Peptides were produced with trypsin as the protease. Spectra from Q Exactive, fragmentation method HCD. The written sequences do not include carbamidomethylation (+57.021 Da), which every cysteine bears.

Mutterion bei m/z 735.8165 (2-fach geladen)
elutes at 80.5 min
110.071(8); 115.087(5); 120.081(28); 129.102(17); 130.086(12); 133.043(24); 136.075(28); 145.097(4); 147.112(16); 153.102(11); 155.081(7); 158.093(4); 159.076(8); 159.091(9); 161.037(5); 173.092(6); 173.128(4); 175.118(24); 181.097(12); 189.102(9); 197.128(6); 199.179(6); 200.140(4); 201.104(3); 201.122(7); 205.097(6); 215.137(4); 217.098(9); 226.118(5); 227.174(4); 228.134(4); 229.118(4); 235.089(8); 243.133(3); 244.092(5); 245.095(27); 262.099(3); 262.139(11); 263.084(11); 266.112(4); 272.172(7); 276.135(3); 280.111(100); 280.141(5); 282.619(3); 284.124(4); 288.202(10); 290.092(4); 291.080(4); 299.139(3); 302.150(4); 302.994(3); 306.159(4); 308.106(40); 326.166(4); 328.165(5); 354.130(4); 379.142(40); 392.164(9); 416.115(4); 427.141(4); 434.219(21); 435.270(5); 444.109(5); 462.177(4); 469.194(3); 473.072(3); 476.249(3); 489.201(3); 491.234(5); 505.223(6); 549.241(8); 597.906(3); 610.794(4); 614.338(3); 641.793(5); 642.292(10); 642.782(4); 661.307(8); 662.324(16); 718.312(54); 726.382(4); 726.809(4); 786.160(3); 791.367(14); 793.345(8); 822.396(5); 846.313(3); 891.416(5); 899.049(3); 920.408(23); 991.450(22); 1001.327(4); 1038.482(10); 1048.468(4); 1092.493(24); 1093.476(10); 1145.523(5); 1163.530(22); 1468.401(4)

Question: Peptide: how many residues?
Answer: 12 residues.

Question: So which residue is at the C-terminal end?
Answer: It is arginine (R).

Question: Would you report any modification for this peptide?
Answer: None to report.

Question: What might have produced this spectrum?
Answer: CFATAEELDQMR
Posterior probability: 0.99

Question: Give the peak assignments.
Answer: 120.081 = imm F; 133.043 = a1; 145.097 = int. AT-28; 155.081 = int. AT-18; 158.093 = y1-17; 173.092 = int. AT; 175.118 = y1; 201.122 = int. LD-28; 215.137 = int. EL-28; 229.118 = int. LD; 243.133 = int. EL; 244.092 = int. DQ; 280.111 = a2; 290.092 = b2-18; 306.159 = y2; 308.106 = b2; 379.142 = b3; 434.219 = y3; 462.177 = b4-18; 549.241 = y4; 662.324 = y5; 726.809 = parent-18^2; 791.367 = y6; 920.408 = y7; 991.450 = y8; 1092.493 = y9; 1145.523 = y10-18; 1163.530 = y10

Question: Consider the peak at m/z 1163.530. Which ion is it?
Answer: mz=1163.530; ion=y10; description=the last 10 residues (ATAEELDQMR), charge 1+